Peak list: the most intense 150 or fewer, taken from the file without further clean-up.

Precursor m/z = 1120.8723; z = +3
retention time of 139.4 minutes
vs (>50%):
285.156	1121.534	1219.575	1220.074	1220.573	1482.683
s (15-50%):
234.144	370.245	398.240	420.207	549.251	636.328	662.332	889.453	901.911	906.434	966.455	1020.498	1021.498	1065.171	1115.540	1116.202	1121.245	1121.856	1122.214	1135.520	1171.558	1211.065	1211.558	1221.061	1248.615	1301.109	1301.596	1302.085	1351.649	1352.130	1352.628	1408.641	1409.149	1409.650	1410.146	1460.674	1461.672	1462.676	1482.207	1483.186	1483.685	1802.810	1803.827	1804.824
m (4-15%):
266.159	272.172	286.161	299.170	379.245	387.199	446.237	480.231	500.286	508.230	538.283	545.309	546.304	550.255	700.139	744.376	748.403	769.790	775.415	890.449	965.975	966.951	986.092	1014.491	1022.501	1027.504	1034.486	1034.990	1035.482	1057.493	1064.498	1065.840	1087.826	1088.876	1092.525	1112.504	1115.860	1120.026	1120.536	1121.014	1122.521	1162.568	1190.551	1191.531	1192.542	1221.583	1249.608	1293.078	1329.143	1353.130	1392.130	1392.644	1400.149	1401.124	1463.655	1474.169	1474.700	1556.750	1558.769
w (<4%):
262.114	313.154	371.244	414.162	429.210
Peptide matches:
* VANLFNTYPC(+57.02)LHKPNNNDIDMNLLEGESK	0.99
PTMs: carbamidomethylation on C10; Formula: C145H226N40O48S2; Explained intensity: 58%; Species: Homo sapiens; Observed mass: 3359.595 Da; Residues the ladder does not order: V1-N3, C10-L11, P14-D18, D20-M21, G26-E27, S28-K29
Fragment assignments: y21 2+ 13C at 1220.074 | y21 2+ at 1219.575 | b3 at 285.156 | y21 2+ 13C2 at 1220.573 | y24 2+ 13C2 at 1409.650 | y13-NH3 at 1460.674 | y16 13C at 1803.827 | y16 at 1802.810 | y24 2+ at 1408.641 | y13-NH3 13C at 1461.672 | y24 2+ 13C at 1409.149 | internal-PC(+57.02)LHK at 636.328 | y4 at 420.207 | b9 at 1020.498 | y25 2+ at 1482.207 | a4 at 370.245 | y23 2+ at 1351.649 | y22 2+ at 1301.109 | y16 13C2 at 1804.824 | y10 at 1135.520 | y21-NH3 2+ at 1211.065 | y5 at 549.251 | y13-NH3 13C2 at 1462.676 | y2 at 234.144 | y6 at 662.332 | b9 13C at 1021.498 | b4 at 398.240 | y21-NH3 2+ 13C at 1211.558 | b8-NH3 at 906.434 | y24 2+ 13C3 at 1410.146 | y16 2+ at 901.911 | y11 at 1248.615 | y8 at 889.453 | internal-PC(+57.02)LH at 508.230 | y24-NH3 2+ at 1400.149 | y18 2+ 13C at 1034.990 | y18 2+ at 1034.486 | y7 at 775.415 | internal-HK at 266.159 | b13 at 1558.769 | internal-ANL at 299.170 | y17 2+ at 965.975 | y11 13C at 1249.608 | b3 13C at 286.161 | y8 13C at 890.449 | b5 at 545.309 | b9 13C2 at 1022.501 | internal-LHK at 379.245 | internal-ANLF at 446.237 | y5 13C at 550.255

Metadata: The sample was prepared from Homo sapiens. Recorded for this sample: strain: LoVo. The method of fragmentation was HCD.